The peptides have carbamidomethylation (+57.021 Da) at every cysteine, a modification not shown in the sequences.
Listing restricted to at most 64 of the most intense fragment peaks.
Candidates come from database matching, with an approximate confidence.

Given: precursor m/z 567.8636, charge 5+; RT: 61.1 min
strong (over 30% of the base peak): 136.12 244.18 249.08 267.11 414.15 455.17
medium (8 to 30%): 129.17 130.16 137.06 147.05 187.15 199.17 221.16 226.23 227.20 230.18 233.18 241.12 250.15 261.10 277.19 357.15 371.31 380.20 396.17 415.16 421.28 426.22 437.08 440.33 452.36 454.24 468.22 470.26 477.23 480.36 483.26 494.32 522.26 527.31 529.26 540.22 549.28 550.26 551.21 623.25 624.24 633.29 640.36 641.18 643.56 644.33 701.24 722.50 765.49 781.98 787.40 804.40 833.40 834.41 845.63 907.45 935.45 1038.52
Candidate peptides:
1. EHFINYLTQCHCYHVAEFELPK, probability 99%
Mods: only the fixed ones
Formula: C129H183N33O36S2
Share of listed intensity explained: 44%
Cleavages seen: 12 of 21
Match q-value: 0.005
Source protein: Immunoglobulin-binding protein 1 (IGBP1, P78318)
Residues: 107-128
Order taken from the database: E1-H2, N5-Y6, L7-Q9, C12-V15, A16-E17, F18-E19
Assigned peaks:
* 136.12 = immonium Y
* 147.05 = y1
* 244.18 = y2
* 249.08 = b2-H2O
* 267.11 = b2
* 357.15 = y3
* 396.17 = b3-H2O
* 414.15 = b3
* 415.16 = b3 M+1
* 468.22 = y4-H2O
* 527.31 = b4
* 623.25 = b5-H2O
* 624.24 = b5-NH3
* 633.29 = y5
* 722.50 = b11(2+)
* 765.49 = y12(2+)
* 804.40 = b6
* 833.40 = y7
* 834.41 = y7 M+1
* 845.63 = y13(2+)

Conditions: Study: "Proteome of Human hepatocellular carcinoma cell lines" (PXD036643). The sample was sourced from Homo sapiens. Proteolysis: trypsin. Setup: Q Exactive HF, HCD. Fragment tolerance: 0.5 m/z.